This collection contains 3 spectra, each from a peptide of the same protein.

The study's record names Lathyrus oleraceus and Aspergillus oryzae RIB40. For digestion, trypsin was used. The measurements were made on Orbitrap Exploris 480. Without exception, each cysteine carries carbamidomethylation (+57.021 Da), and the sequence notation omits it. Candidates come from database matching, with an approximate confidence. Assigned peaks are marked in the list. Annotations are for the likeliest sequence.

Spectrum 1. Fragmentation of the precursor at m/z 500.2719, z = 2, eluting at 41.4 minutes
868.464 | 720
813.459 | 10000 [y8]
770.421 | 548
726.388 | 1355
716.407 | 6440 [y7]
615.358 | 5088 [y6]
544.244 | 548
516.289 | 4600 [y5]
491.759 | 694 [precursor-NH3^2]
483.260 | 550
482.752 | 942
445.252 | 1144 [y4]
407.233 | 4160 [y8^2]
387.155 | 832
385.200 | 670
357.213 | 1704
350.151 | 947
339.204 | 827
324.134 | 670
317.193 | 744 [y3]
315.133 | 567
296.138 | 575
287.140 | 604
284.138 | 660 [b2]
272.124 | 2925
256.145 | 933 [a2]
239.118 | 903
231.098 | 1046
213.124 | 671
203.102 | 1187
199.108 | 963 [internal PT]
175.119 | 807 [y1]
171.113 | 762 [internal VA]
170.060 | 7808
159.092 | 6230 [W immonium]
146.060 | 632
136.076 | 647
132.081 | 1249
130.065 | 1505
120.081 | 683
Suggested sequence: WPTVAQAAR (0.99)

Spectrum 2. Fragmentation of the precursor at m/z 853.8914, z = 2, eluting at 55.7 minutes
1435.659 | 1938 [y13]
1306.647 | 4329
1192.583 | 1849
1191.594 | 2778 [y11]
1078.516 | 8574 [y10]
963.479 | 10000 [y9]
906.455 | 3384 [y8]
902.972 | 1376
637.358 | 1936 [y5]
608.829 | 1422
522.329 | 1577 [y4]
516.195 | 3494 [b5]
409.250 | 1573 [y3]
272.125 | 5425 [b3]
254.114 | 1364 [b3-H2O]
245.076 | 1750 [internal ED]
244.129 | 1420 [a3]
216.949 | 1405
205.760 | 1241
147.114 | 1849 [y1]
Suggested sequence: DGVEDLDGPGDDLYVK (0.99)

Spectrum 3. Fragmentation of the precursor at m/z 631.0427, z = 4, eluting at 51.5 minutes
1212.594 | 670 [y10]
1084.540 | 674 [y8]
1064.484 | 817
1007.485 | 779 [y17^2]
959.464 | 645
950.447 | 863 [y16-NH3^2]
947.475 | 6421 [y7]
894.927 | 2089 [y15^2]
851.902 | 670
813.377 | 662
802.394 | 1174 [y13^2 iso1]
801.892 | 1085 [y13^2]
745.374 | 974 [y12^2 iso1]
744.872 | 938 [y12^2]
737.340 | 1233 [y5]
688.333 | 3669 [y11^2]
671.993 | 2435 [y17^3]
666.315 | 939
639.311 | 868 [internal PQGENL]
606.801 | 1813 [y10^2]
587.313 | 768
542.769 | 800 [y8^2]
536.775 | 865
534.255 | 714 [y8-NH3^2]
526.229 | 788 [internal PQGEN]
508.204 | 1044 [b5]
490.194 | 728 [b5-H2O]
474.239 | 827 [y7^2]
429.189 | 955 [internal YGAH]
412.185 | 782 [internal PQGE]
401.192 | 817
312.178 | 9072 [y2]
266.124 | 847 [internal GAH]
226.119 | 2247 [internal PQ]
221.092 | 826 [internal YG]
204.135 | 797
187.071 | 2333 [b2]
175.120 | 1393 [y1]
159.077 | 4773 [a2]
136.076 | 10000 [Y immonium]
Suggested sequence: DAYGTPQGENLYGAHPIYFDHR (0.99)

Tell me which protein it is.
DNA, SC038 (AO090038000471, Q2U2F8, Aspergillus oryzae).

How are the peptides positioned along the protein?
DGVEDLDGPGDDLYVK (23-38), DAYGTPQGENLYGAHPIYFDHR (200-221), WPTVAQAAR (714-722).

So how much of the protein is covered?
5% of the protein: 47 of 963 residues.